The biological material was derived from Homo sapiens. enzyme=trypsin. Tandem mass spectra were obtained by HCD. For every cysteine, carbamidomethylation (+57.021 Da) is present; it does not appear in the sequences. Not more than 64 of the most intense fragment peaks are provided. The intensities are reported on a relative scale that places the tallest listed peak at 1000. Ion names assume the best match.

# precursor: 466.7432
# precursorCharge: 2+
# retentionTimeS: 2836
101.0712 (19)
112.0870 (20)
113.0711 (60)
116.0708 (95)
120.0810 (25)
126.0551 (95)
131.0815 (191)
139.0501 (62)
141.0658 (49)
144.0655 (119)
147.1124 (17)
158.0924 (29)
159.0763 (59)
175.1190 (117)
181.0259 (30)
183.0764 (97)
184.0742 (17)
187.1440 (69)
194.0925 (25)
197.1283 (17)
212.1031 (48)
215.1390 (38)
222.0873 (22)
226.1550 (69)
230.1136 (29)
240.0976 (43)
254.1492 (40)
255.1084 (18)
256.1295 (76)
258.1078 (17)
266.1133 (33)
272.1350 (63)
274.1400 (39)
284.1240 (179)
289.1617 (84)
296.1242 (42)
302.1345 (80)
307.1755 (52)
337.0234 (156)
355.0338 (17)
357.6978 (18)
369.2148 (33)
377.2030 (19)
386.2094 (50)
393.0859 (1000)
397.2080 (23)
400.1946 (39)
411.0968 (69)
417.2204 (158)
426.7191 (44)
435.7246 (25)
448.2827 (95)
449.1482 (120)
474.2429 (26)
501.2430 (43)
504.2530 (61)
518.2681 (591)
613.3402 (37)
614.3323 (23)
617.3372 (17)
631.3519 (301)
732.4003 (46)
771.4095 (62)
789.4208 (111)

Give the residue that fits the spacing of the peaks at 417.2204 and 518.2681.
With a residue mass of 101.0477, threonine (T) matches the gap of 101.0477.

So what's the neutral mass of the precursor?
It comes to 931.472 Da, via (m/z − 1.00728) × 2.

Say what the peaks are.
y1 +R (175.12), y2 +N (289.16), y3 +Q (417.22), y4 +T (518.27), y5 +L (631.35), y6 +T (732.40), y7 +G (789.42), b1 +[+42.0106]-T (144.07), b3 +GT (302.13), y1-NH3 (158.09), y2-NH3 (272.14), y3-NH3 (400.19), y4-NH3 (501.24), y5-H2O (613.34), y5-H2O^2+ (307.18), y6-H2O^2+ (357.70), y7-H2O (771.41), y7-H2O^2+ (386.21), b2-H2O (183.08), b3-H2O (284.12), b4-H2O (397.21), a1 (116.07), a3 (274.14), int(GT-CO) (131.08), int(GT-H2O) (141.07), int(GT) (159.08), int(TL-CO) (187.14), int(TL-H2O) (197.13), int(TQ-H2O) (212.10), int(TL) (215.14), int(TQ) (230.11), imm(Q) (101.07), imm(R-NH3) (112.09)

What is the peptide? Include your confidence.
  [+42.0106]-TGTLTQNR	99%